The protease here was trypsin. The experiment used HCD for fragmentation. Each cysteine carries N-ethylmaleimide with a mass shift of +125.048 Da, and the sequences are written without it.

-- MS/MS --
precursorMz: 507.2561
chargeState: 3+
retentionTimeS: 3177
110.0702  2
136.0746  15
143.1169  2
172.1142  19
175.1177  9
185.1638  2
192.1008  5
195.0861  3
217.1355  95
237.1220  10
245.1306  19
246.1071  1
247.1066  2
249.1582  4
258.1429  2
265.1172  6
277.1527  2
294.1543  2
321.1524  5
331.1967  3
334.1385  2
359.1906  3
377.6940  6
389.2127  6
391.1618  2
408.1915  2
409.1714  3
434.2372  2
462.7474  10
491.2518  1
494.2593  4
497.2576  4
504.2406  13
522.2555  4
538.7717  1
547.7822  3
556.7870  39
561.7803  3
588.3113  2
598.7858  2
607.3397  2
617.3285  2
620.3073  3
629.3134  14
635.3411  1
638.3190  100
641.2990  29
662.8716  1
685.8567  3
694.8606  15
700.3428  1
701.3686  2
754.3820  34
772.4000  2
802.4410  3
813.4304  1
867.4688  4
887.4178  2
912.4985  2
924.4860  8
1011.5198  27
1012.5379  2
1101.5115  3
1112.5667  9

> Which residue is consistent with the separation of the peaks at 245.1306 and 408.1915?
Gap 163.0609: tyrosine (Y), residue mass 163.0633.

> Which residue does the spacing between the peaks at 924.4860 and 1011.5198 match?
Taking the difference yields 87.0338, in agreement with serine (S), residue mass 87.0320.

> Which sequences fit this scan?
MIYTSGIIHDVDR - very high, 99%

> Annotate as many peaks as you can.
* 110.0702 = imm(H)
* 136.0746 = imm(Y)
* 175.1177 = y1
* 217.1355 = a2
* 237.1220 = internal YT-CO
* 245.1306 = b2
* 246.1071 = internal TSG
* 247.1066 = internal YT-H2O
* 249.1582 = internal IY-CO
* 258.1429 = internal SGI
* 265.1172 = internal YT
* 277.1527 = internal IY
* 321.1524 = y5++
* 359.1906 = internal TSGI
* 377.6940 = y6++
* 389.2127 = y3
* 408.1915 = b3
* 409.1714 = internal YTSG
* 434.2372 = y7++
* 462.7474 = y8++
* 497.2576 = y9-H2O++
* 504.2406 = y4
* 547.7822 = y10-H2O++
* 556.7870 = y10++
* 629.3134 = y11-H2O++
* 638.3190 = y11++
* 641.2990 = y5
* 685.8567 = y12-H2O++
* 694.8606 = y12++
* 754.3820 = y6
* 867.4688 = y7
* 924.4860 = y8
* 1011.5198 = y9
* 1112.5667 = y10

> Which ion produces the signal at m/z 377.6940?
What appears at m/z 377.6940 is y6++, namely the last 6 residues (IHDVDR), charge 2+.